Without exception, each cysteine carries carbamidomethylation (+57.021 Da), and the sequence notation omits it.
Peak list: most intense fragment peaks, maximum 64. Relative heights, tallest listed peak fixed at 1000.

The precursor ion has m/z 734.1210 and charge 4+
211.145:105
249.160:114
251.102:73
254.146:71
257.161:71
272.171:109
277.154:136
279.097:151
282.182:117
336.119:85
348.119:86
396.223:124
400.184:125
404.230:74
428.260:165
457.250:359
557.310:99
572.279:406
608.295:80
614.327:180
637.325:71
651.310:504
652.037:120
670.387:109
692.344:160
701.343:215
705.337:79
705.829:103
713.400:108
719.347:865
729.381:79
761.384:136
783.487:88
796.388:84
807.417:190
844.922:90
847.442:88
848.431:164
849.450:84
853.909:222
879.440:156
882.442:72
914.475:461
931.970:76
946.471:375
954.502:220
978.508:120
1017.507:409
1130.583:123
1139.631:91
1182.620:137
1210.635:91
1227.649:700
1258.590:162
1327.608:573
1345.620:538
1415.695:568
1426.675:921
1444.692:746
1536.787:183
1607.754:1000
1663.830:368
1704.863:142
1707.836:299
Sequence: HAVLHNQK[Succinyl]DDSVYVPLANLFDGQPR
P(correct): 85%
Other possibilities: anything else, 15%
Formula: C130H197N37O41
Theoretical neutral mass: 2932.4468 Da
Precursor error: +2.8 ppm
Explained intensity: 56%
Bonds covered: 13 of 24
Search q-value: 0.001
Neutral mass: 2932.455 Da
Assigned peaks: 211.145 is int PL | 272.171 is y2 | 282.182 is int PLA | 396.223 is int PLAN | 457.250 is y4 | 572.279 is y5 | 614.327 is y11^2 | 701.343 is b18^3 | 719.347 is y6 | 853.909 is b14^2 | 946.471 is y8 | 1017.507 is y9 | 1130.583 is y10 | 1210.635 is y11-NH3 | 1227.649 is y11 | 1258.590 is b10 | 1327.608 is b11-H2O | 1345.620 is b11 | 1426.675 is b12-H2O | 1444.692 is b12 | 1607.754 is b13

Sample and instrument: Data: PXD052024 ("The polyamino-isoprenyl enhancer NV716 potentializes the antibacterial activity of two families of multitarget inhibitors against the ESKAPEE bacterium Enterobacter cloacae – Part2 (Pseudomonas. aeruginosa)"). Sampled organism(s): Pseudomonas aeruginosa BWHPSA046. The proteins had been digested by trypsin. Spectrometer: Q Exactive Plus. Multiply charged fragments may be listed at their singly charged m/z, since the data were charge-deconvoluted.